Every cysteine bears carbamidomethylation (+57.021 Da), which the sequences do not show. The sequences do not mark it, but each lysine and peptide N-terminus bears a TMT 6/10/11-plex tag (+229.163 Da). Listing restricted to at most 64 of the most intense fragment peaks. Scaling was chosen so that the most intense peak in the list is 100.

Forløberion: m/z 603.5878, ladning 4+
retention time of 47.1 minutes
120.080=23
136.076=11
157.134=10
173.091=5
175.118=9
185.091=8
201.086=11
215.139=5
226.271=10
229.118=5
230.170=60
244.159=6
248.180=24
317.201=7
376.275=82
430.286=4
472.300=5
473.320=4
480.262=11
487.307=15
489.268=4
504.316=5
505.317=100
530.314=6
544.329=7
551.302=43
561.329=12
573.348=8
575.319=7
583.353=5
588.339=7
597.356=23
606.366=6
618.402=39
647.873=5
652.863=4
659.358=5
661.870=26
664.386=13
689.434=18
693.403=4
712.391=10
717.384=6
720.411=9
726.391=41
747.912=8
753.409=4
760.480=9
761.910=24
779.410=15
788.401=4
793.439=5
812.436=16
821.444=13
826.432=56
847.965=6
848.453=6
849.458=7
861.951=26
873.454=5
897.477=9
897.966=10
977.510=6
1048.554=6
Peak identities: y1 = 376.275 | y2 = 505.317 | y3 = 618.402 | y4 = 689.434 | y5 = 760.480 | b1 = 317.201 | b2 = 480.262 | b3 = 551.302 | b4 = 664.386 | b5 = 779.410 | b8++ = 661.870 | b9++ = 726.391 | b10++ = 761.910 | b11++ = 826.432 | b12++ = 861.951 | y2-H2O = 487.307 | y2-H2O++ = 244.159 | b7-H2O++ = 588.339 | b8-H2O++ = 652.863 | b9-H2O++ = 717.384 | EA-CO internal = 173.091 | EA internal = 201.086 | LD internal = 229.118 | DGK internal = 530.314 | GKE internal = 544.329 | DGKE internal = 659.358 | Y immonium = 136.076 | cleaved tag = 230.170
Candidate: SYALDGKEEAEAALEK
Reliability: near certain, 99%
Close rivals: none
Share of listed intensity explained: 68% | Cleavages seen: 13 of 15 | Precursor neutral mass: 2410.322 Da | Residues whose order the peaks leave open: G6-E8

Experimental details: Taxon: Homo sapiens. The sample: strain: SaOS-2; material: osteosarcoma cells; tmt mix: MST4 overexpression and empty vector control, three replicates each. Digest: trypsin. Mass spectrometer: Orbitrap Fusion. Fragmentation method: HCD.